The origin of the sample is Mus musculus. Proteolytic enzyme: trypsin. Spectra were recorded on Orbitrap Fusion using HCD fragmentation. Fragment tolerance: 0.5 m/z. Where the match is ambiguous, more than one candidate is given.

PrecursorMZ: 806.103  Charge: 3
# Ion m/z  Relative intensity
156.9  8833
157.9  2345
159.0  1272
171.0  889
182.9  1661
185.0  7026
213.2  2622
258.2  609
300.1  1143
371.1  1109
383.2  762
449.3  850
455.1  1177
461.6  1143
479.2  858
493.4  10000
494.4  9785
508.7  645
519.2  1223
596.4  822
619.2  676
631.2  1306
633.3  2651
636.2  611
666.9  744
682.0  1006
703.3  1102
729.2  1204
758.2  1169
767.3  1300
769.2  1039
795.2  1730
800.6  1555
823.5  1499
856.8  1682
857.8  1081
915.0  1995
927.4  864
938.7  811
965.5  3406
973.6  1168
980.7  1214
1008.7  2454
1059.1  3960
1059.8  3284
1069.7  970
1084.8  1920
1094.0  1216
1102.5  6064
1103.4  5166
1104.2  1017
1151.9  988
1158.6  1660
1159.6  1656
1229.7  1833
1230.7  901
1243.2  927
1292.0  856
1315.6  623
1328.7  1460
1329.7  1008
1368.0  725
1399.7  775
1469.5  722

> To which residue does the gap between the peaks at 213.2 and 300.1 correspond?
For a gap of 86.9, the match is serine (S), with residue mass 87.0.

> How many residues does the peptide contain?
It has 24 residues.

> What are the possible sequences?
{"VLSTSTDLEAAVADALLLGDARSK": 0.99}

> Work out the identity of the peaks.
a2 185.0
b2 213.2
b3 300.1
b4-H2O 383.2
y6 633.3
y16²⁺ 800.6
y17²⁺ 856.8
y18²⁺ 915.0
y19²⁺ 965.5
y20²⁺ 1008.7
y21²⁺ 1059.1
y22²⁺ 1102.5
y11 1158.6
y12 1229.7
y12 M+1 1230.7
y13 1328.7
y13 M+1 1329.7
y14 1399.7

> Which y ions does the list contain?
y6, y11, y12, y13, y14, y16, y17, y18, y19, y20, y21 and y22.

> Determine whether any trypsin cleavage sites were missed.
Number missed: 1, directly after R22.